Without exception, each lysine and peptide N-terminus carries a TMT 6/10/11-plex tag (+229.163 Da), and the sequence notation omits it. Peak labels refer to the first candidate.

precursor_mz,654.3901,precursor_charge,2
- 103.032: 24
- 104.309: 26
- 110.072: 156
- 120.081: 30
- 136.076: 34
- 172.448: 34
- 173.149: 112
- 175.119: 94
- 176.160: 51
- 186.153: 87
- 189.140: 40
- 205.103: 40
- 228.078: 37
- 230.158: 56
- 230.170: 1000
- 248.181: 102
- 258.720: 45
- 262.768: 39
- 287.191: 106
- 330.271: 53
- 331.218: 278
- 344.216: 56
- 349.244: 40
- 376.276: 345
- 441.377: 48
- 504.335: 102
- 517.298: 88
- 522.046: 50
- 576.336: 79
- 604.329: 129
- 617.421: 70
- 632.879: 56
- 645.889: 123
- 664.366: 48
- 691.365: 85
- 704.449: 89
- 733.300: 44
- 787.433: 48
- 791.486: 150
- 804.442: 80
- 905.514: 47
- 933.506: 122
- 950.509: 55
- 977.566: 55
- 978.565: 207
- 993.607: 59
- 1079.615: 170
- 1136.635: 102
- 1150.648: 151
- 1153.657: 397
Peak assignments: cleaved tag (230.170), y(1)+ (376.276), b(1)+ (331.218), y(5)+ (791.486), b(3)+ (604.329), y(2)+ (504.335), y(4)+ (704.449), b(2)+ (517.298), b(4)+ (691.365), b(5)+ (804.442), a(3)+ (576.336), y(3)+ (617.421), y(4)-NH3++ (344.216), y(6)+ (977.566)
Putative peptide: TWSSLQK (0.99)
Mods: only the fixed ones | Elemental formula: C54[13C]8H100N12[15N]2O16 | Monoisotopic mass: 1306.7651 Da | Precursor error: +0.4 ppm | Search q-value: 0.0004 | From protein: Conserved oligomeric Golgi complex subunit 2 (COG2, A0A8P0T569) | Protein positions: 422-428 | Measured neutral mass: 1306.766 Da | Residues the ladder does not order: none

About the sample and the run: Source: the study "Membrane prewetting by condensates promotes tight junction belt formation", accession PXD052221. Derived from Canis lupus familiaris. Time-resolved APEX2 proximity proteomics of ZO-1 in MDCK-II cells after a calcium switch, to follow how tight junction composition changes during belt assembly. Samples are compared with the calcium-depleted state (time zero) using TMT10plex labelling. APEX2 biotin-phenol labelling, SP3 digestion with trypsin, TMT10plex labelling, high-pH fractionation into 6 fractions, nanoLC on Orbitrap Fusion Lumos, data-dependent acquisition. Conditions of this sample: strain: MDCK-II. enzyme=trypsin. Measurements were performed with Orbitrap Fusion Lumos as the instrument.